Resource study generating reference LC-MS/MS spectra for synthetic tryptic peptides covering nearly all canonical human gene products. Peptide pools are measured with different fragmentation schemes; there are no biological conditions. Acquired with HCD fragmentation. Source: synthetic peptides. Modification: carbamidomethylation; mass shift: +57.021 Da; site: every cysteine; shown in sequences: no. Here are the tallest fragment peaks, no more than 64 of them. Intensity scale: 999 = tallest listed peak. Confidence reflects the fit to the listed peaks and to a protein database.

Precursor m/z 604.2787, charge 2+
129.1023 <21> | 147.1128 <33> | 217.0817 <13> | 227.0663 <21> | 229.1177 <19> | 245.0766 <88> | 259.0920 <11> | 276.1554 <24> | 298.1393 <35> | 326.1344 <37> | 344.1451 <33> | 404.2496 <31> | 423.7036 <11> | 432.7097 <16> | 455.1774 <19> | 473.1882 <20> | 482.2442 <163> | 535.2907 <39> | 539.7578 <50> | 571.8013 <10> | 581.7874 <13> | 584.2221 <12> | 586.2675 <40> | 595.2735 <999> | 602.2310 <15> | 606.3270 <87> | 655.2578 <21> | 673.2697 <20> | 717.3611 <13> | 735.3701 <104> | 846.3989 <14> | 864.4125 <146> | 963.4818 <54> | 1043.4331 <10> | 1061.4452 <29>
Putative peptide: EDVEEAMKEK, probability 0.99
Elemental formula: C49H82N12O21S | Calculated mass: 1206.5438 Da | Error: -0.8 ppm | Intensity explained: 96% | Observed mass: 1206.543 Da
Peak assignments: 129.1023 y1-H2O, 147.1128 y1, 217.0817 a2, 227.0663 b2-H2O, 229.1177 VE internal, 245.0766 b2, 259.0920 EE internal, 276.1554 y2, 326.1344 b3-H2O, 344.1451 b3, 404.2496 y3, 423.7036 y7-H2O++, 432.7097 y7++, 455.1774 b4-H2O, 473.1882 b4, 482.2442 y8++, 535.2907 y4, 539.7578 y9++, 584.2221 b5-H2O, 595.2735 precursor-H2O++, 602.2310 b5, 606.3270 y5, 655.2578 b6-H2O, 673.2697 b6, 717.3611 y6-H2O, 735.3701 y6, 846.3989 y7-H2O, 864.4125 y7, 963.4818 y8, 1043.4331 b9-H2O, 1061.4452 b9